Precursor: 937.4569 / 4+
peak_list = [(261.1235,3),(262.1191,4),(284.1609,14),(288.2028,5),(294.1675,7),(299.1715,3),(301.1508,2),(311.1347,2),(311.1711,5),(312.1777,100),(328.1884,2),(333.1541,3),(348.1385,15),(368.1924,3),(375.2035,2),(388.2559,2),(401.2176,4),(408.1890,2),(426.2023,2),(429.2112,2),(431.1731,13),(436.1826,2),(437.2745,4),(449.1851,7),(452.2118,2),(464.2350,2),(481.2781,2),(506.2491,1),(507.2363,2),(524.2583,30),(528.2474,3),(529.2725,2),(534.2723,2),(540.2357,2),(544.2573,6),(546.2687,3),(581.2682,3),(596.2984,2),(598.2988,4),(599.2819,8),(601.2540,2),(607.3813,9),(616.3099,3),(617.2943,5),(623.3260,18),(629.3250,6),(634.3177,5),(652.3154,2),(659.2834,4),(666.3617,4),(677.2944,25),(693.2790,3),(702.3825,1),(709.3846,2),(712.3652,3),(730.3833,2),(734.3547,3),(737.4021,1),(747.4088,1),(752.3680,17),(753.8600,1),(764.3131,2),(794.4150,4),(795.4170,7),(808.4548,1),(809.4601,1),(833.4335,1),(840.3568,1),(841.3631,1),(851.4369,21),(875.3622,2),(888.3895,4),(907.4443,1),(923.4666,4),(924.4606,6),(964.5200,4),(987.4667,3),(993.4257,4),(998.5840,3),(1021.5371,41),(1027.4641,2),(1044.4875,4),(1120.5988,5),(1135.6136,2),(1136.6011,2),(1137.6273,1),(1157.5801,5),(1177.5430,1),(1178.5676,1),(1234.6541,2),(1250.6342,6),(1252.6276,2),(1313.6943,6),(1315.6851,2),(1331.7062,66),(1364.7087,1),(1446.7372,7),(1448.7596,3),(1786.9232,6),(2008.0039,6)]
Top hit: STLFNAITQAGAESANYPFCTIDPNVGIVEVPDHR
Reliability: fairly high
Mods: none; Error: -1.6 ppm; Share of listed intensity explained: 71%; Cleavages seen: 15 of 34; Protein match: Ribosome-binding ATPase YchF (ychF, A0A0B6ALM3); Precursor neutral mass: 3745.798 Da; Order taken from the database: S1-A6, T8-S14, A15-Y17, P18-I22, P32-D33, H34-R35
Fragment matches: y(2) 312.1777; y(4) 524.2583; y(5) 623.3260; y(6) 752.3680; y(7) 851.4369; y(8) 964.5200; y(9) 1021.5371; y(10) 1120.5988; y(11) 1234.6541; y(12) 1331.7062; y(12)++ 666.3617; y(13) 1446.7372; y(18) 2008.0039; y(21)++ 1178.5676; b(6) 634.3177; b(7) 747.4088; y(2)-H2O 294.1675; y(4)-H2O 506.2491; y(4)-NH3 507.2363; y(6)-H2O 734.3547; y(7)-H2O 833.4335; y(12)-H2O 1313.6943; b(3)-H2O 284.1609; b(6)-H2O 616.3099; b(6)-NH3 617.2943; b(7)-NH3 730.3833; b(12)-H2O 1157.5801; int YP 261.1235; int FN 262.1191; int NAI 299.1715; int TQA 301.1508; int PNV 311.1711; int VEV 328.1884; int FNA 333.1541; int PFC 348.1385; int PNVG 368.1924; int LFN 375.2035; int YPF 408.1890; int SANY 436.1826; int PFCT 449.1851; int PNVGI 481.2781; int PFCTID 677.2944

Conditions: Species: Priestia megaterium NBRC 15308 = ATCC 14581. Experimental condition: strain: NBRC 15308 (ATCC 14581). Enzyme used for proteolysis: trypsin. Measured on Q Exactive.